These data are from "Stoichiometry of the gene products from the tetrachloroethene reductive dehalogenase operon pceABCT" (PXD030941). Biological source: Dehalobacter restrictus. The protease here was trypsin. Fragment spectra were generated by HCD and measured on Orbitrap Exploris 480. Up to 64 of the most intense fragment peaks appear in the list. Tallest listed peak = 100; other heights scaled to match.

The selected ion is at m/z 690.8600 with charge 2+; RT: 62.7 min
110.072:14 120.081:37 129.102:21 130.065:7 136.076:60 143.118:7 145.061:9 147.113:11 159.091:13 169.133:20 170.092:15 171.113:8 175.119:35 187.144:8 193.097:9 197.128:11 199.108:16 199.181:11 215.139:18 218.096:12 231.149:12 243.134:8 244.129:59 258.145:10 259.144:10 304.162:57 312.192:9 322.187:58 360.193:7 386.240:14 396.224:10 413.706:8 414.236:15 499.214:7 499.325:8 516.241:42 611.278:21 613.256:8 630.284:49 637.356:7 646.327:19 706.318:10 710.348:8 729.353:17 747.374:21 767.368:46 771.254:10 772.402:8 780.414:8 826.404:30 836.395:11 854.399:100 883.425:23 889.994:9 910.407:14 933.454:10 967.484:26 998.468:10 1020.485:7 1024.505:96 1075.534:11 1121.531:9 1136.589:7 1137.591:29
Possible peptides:
#1 SGVLGLSGVSSDFR (99%)
Mods: none
Explained intensity: 46%
Cleavages seen: 10 of 13
Protein match: Acetate kinase (ackA, A0A857DHN5)
Protein's organism: Dehalobacter restrictus
Observed mass: 1379.705 Da
Residues the ladder does not order: S1-G2, S10-D12
Fragment assignments:
y8 854.399
y10 1024.505
b3 244.129
y2 322.187
y7 767.368
Imm-F 120.081
y1 175.119
y11 1137.591
y9 967.484
y5 611.278
b5 414.236
a5 386.240
y8-H2O 836.395
b5-H2O 396.224
internal GLS 258.145
b2 145.061
y6 710.348
internal LG 171.113
internal LG-CO 143.118